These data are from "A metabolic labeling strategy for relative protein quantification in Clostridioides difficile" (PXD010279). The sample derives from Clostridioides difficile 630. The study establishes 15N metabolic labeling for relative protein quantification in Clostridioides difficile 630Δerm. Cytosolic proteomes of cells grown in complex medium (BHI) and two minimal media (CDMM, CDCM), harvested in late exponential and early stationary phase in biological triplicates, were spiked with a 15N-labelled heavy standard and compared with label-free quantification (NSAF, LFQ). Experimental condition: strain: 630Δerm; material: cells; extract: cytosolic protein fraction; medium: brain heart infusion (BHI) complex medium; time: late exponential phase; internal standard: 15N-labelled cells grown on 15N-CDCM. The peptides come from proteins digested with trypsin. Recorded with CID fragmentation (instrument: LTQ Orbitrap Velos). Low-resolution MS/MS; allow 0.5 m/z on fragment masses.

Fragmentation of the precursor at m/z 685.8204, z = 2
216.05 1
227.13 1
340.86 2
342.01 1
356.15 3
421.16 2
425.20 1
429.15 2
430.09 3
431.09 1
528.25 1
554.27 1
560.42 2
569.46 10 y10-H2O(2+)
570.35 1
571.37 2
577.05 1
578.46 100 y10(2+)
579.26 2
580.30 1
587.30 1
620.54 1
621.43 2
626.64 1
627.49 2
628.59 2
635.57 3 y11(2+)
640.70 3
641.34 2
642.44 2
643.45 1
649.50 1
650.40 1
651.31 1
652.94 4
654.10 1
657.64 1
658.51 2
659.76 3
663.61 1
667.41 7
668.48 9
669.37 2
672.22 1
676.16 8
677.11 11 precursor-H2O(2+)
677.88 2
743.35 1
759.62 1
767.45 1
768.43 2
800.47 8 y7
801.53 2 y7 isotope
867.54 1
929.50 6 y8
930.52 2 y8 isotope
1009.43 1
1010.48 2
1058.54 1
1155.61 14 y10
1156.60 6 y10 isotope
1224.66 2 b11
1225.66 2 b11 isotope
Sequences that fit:
  TNPEEGTNMLHK 99%
Calculated mass: 1369.6296 Da | Mass error: -2.5 ppm | Bonds covered: 5 of 11 | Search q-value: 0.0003 | Neutral mass: 1369.626 Da | Residues the ladder does not order: P3-E4, G6-H11